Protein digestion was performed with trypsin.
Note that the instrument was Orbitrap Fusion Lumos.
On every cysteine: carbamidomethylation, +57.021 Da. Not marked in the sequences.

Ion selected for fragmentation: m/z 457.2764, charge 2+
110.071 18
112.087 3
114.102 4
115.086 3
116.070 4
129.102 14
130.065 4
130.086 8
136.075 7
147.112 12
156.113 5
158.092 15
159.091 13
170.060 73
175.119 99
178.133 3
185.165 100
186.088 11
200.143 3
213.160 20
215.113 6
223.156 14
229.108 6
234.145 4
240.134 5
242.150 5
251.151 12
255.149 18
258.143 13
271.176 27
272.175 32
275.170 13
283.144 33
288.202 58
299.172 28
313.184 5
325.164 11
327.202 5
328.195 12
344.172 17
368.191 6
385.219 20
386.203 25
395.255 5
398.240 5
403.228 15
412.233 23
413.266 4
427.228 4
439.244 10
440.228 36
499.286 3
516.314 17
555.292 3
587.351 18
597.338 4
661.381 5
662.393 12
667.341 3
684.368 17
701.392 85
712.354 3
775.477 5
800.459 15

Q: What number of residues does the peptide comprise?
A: 8 amino acid residues.

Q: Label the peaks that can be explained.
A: 147.11 [y1 +K] | 275.17 [y2 +Q] | 403.23 [y3 +Q] | 516.31 [y4 +I] | 587.35 [y5 +A] | 701.39 [y6 +N] | 800.46 [y7 +V] | 213.16 [b2 +LV] | 327.20 [b3 +N] | 398.24 [b4 +A] | 129.10 [y1-18] | 130.09 [y1-17] | 258.14 [y2-17] | 385.22 [y3-18] | 386.20 [y3-17] | 499.29 [y4-17] | 684.37 [y6-17] | 185.17 [a2] | 299.17 [internal NAI] | 313.18 [internal AIQ] | 427.23 [internal NAIQ]

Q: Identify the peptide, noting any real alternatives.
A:
1. LVNAIQQK | 99%

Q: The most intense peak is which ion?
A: The signal at m/z 185.165 is annotated a2: the first 2 residues (LV), charge 1+, minus CO.

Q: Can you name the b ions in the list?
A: b2, b3 and b4.